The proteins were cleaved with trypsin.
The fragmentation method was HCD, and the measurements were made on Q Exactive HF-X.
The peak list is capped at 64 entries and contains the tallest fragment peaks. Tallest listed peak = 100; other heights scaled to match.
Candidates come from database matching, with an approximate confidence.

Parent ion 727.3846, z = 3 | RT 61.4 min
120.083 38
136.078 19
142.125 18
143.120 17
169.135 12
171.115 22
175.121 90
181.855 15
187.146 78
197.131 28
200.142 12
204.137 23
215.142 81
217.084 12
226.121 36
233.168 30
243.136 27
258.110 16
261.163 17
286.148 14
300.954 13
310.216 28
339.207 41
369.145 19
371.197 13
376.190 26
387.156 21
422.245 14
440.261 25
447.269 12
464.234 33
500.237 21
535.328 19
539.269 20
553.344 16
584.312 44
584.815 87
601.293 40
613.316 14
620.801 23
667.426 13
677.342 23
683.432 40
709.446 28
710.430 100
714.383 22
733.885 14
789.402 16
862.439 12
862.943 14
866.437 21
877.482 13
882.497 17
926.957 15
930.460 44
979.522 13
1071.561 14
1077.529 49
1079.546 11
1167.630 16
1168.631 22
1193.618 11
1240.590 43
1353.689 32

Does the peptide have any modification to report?
No, nothing to report.

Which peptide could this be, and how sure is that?
LTIEEQILYFSELHGMTR
Conf.: confident, 99%
Runners-up: none close

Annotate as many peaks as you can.
175.121 [y1], 464.234 [y4], 601.293 [y5], 714.383 [y6], 930.460 [y8], 1077.529 [y9], 539.269 [y9^2+], 1240.590 [y10], 620.801 [y10^2+], 1353.689 [y11], 677.342 [y11^2+], 733.885 [y12^2+], 862.439 [y14^2+], 926.957 [y15^2+], 215.142 [b2], 789.402 [y13-NH3^2+], 197.131 [b2-H2O], 310.216 [b3-H2O], 187.146 [a2], 217.084 [internal SE], 243.136 [internal IE], 258.110 [internal EQ], 369.145 [internal EEQ-H2O], 371.197 [internal EQI], 387.156 [internal EEQ], 120.083 [imm(F)], 136.078 [imm(Y)], 862.943 [y14^2+ isotope]

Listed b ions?
b2.